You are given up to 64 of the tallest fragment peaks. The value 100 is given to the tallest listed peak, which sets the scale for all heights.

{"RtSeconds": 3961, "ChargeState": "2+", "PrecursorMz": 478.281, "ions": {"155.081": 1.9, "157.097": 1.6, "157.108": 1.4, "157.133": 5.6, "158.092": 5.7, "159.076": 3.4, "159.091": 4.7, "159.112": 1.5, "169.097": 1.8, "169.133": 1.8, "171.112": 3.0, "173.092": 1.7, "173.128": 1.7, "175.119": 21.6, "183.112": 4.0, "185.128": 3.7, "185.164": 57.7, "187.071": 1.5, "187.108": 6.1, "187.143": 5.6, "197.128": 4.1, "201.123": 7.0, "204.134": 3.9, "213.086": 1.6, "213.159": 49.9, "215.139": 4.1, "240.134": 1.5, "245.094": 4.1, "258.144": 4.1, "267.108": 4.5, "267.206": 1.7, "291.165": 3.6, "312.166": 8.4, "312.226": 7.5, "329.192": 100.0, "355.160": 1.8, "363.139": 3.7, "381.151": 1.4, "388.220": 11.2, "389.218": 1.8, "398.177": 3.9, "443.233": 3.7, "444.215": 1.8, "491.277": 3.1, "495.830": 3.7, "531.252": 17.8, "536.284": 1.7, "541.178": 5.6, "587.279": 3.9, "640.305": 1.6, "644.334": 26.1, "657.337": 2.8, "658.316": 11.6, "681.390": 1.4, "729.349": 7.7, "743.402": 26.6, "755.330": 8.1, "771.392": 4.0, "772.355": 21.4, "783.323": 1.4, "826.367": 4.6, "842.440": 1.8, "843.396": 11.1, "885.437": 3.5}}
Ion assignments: 155.081 = internal-PG, 157.108 = y1-H2O, 158.092 = y1-NH3, 173.128 = internal-LS-CO, 175.119 = y1, 183.112 = internal-LS-H2O, 185.164 = a2, 201.123 = internal-LS, 213.086 = internal-DP, 213.159 = b2, 312.166 = y3-NH3, 312.226 = b3, 329.192 = y3, 444.215 = y4, 531.252 = y5, 644.334 = y6, 743.402 = y7
Match: VLVLSDPGR (confident)
Modifications: none | Chemical formula: C42H74N12O13 | Intensity explained: 63% | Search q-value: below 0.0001 | Protein's organism: Ruegeria pomeroyi | Neutral mass: 954.547 Da | Residues whose order the peaks leave open: V1-L2, P7-G8

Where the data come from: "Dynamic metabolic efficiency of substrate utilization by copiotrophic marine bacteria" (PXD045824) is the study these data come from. The study covers Alteromonas macleodii and Ruegeria pomeroyi DSS-3. Conditions of this sample: strain: DSS-3; material: cells; medium: acetate. The proteins underwent trypsin digestion. The spectra were recorded on Orbitrap Fusion.